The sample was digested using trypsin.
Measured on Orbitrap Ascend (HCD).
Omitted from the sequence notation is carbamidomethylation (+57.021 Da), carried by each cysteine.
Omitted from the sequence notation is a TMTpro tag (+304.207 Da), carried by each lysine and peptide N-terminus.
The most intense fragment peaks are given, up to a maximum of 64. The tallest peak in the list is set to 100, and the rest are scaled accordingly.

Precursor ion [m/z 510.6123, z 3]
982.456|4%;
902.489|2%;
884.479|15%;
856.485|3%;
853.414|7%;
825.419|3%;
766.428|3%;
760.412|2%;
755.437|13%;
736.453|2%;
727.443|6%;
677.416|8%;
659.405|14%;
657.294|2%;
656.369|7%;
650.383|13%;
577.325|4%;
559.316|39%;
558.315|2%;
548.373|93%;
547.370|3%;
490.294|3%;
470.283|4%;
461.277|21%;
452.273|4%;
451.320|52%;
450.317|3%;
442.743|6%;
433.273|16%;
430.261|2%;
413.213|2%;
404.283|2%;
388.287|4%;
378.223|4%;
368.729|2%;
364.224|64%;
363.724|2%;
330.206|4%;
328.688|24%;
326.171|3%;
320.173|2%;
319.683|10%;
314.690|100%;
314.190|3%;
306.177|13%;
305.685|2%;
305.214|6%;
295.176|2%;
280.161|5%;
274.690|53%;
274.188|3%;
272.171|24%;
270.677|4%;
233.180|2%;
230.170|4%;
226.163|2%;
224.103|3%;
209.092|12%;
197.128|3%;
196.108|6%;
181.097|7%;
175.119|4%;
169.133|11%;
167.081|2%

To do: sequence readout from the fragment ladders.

Neutral precursor mass: 1528.815 Da, from m/z 510.6123 at charge 3+.

y series, reading in from the C-terminus, initial value water plus a proton (19.018):
y1 451.320: +432.302 = K(+304.21)
y2 548.373: +97.053 = P
y3 677.416: +129.043 = E
Spacing between the final y ion and MH+: 852.41 = a gap, not read here

b series, N-terminal end first, starting from the mass of a proton (1.007):
b1 433.273: +432.266 = Q with the terminal +304.21
b2 490.294: +57.021 = G
b3 657.294: +167.000 = S(+79.97)
b5 853.414: +196.120 = a gap that may be P + V (this step gives no order)
b6 982.456: +129.042 = E
Going from the last b ion to the whole peptide (MH+ minus water): 529.36 = a gap that may be K(+304.21) + P (this step gives no order)

Combined: QGS[Phospho]<gap 196.120>EPK. These steps give only the mass of each gap.

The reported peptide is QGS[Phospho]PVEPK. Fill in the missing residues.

Gap 196.120 -> PV (196.121)
Calculated mass 1528.815 Da; observed 1528.815 Da.

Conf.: 99%
Peak identities: internal PV-CO at 169.133, internal PV at 197.128, y1++ at 226.163, y2++ at 274.690, whole tag at 305.214, internal PVE at 326.171, y3-H2O++ at 330.206, b1 at 433.273, y1 at 451.320, b2 at 490.294, y2 at 548.373, b3-H3PO4 at 559.316, b4-H3PO4 at 656.369, b3 at 657.294, y3-H2O at 659.405, y3 at 677.416, b5-H3PO4 at 755.437, a5 at 825.419, b5 at 853.414, b6-H3PO4 at 884.479, b6 at 982.456